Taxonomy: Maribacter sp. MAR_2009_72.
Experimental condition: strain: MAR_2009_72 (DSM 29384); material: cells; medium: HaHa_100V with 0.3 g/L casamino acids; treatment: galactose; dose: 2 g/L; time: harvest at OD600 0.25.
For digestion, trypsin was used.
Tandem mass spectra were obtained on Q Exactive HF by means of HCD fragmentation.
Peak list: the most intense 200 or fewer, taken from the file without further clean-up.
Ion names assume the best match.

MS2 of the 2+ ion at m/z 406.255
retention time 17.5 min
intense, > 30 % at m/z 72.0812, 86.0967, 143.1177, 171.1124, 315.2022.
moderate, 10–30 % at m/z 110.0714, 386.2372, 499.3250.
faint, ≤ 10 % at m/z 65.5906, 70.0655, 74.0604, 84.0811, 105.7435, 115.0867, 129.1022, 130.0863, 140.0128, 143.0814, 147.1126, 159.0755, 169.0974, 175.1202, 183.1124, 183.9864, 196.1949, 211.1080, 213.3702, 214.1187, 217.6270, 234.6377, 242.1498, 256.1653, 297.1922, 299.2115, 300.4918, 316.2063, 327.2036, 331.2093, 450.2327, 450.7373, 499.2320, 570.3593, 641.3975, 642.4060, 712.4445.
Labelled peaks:
mz,ion
72.0812,imm. V
171.1124,b2
143.1177,a2
315.2022,y3
86.0967,imm. L/I
386.2372,y4
499.3250,y5
316.2063,y3 iso1
641.3975,y7
129.1022,y1-H2O
570.3593,y6
70.0655,imm. P
242.1498,b3
115.0867,internal-AA-CO
143.0814,internal-AA
147.1126,y1
130.0863,y1-NH3
327.2036,internal-AAAI
256.1653,internal-AAI
169.0974,internal-AP
84.0811,imm. K-NH3
297.1922,y3-H2O
214.1187,internal-AAA
642.4060,y7 iso1
Likeliest peptide: VAAAIAPAK - 0.99
Theoretical neutral mass: 810.4963 Da; Explained intensity: 81%; Order not shown by the fragments: V1-A2, P7-A8